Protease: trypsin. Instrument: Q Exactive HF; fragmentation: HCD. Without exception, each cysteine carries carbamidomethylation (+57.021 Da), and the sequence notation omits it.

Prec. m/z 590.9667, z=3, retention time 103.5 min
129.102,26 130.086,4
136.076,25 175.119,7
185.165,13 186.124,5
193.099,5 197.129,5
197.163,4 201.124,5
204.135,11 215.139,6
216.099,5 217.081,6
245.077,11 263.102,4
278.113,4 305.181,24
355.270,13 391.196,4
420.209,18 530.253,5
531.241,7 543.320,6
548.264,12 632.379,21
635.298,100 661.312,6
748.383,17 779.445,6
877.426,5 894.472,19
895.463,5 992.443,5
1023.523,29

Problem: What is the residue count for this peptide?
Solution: Residues: 16.

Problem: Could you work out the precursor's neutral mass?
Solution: Neutral mass = 3 × (m/z − 1.00728) = 1769.878 Da.

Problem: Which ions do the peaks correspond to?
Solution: 129.10: y1-H2O; 130.09: y1-NH3; 136.08: imm(Y); 186.12: y2-H2O; 201.12: int IS; 204.14: y2; 216.10: int SQ; 217.08: int DT; 245.08: int DE; 263.10: int FD; 278.11: int GGY; 305.18: y3; 355.27: b3; 391.20: int IGGY; 420.21: y4; 530.25: y5-H2O; 531.24: y5-NH3; 548.26: y5; 632.38: b6; 635.30: y6; 748.38: y7; 779.45: b7; 877.43: y8; 894.47: b8; 1023.52: b9

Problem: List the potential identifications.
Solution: KLIGGYFDEISQDTGK
Confidence in the match: confident, 99%

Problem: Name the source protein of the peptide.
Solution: Eukaryotic peptide chain release factor subunit 1 (erfa-1, O16520), residues 293 to 308.